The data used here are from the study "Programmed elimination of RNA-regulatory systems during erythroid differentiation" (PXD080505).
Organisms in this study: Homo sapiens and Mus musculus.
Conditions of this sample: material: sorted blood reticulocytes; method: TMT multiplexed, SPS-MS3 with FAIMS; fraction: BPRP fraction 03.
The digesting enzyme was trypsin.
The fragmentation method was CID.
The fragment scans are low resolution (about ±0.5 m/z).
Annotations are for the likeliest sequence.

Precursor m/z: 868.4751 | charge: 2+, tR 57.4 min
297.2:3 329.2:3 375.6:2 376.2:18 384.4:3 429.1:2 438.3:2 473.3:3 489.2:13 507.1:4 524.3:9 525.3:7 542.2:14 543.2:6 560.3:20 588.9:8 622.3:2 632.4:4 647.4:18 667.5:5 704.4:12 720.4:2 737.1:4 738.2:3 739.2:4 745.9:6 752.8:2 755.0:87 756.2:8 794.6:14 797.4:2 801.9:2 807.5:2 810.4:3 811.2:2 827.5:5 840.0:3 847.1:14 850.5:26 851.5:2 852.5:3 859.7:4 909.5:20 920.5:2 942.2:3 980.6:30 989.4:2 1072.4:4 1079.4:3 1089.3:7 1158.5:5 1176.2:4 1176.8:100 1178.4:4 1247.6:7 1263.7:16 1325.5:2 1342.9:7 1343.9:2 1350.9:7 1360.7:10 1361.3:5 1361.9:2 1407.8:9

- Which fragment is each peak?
  376.2: y1+; 489.2: y2+; 647.4: y4+; 794.6: y5+; 909.5: y6+; 980.6: y7+; 1176.8: y9+; 1263.7: y10+; 632.4: y10++; 1350.9: y11+; 1407.8: y12+; 704.4: y12++; 755.0: y13++; 329.2: b3+; 473.3: b5+; 756.2: b8+; 827.5: b9+; 1247.6: b13+; 1360.7: b14+; 542.2: b6-H2O+; 810.4: b9-NH3+; 1072.4: b11-NH3+; 560.3: b6+ or y3+

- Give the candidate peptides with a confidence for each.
  1) NITGSSPVADFSAIK[TMT6plex] | 99%

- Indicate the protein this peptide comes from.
  Epidermal growth factor receptor substrate 15 (Eps15, P42567, Mus musculus), residues 319 to 333.

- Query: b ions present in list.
  b3, b5, b8, b9, b13 and b14.